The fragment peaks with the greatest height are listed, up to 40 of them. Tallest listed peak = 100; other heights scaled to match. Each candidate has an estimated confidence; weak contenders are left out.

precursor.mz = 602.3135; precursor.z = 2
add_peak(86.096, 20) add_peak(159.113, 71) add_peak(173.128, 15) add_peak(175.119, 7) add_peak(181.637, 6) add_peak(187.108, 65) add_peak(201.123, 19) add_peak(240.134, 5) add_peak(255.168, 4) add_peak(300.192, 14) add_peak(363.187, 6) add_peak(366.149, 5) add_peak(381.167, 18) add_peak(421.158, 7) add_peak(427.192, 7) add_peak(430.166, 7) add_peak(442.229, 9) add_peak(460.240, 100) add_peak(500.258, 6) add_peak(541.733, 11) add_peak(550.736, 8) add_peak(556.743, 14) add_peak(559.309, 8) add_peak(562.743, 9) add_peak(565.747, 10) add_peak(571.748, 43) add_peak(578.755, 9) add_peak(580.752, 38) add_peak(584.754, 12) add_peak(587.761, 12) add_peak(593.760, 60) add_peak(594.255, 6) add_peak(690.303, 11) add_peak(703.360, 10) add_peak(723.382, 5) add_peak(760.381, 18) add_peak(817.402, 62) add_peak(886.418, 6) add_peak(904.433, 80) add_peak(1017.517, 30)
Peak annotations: y3 (363.187) | y4 (460.240) | y5 (559.309) | y7 (703.360) | y8 (760.381) | y9 (817.402) | y10 (904.433) | y11 (1017.517) | b2 (187.108) | b3 (300.192) | y4-H2O (442.229) | y10-H2O (886.418) | y11-H2O^2+ (500.258) | a2 (159.113) | int. LS-CO (173.128) | int. LS (201.123) | imm L/I (86.096)
Peptide candidates:
1. SVLSGGGSVPSEK [0.99]
Theoretical neutral mass: 1202.6143 Da
Mass error: -1.5 ppm
Matched intensity: 63%
Bonds covered: 8 of 12
Neutral mass: 1202.612 Da

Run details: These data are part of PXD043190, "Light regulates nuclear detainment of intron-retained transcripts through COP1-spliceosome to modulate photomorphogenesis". The sample is from Arabidopsis thaliana. The sample: genotype: DCS1 overexpression (YFP tag); treatment: immunoprecipitation bait DCS1 (YFP tag). Protease: trypsin. The fragmentation method was HCD, and the measurements were made on Orbitrap Fusion.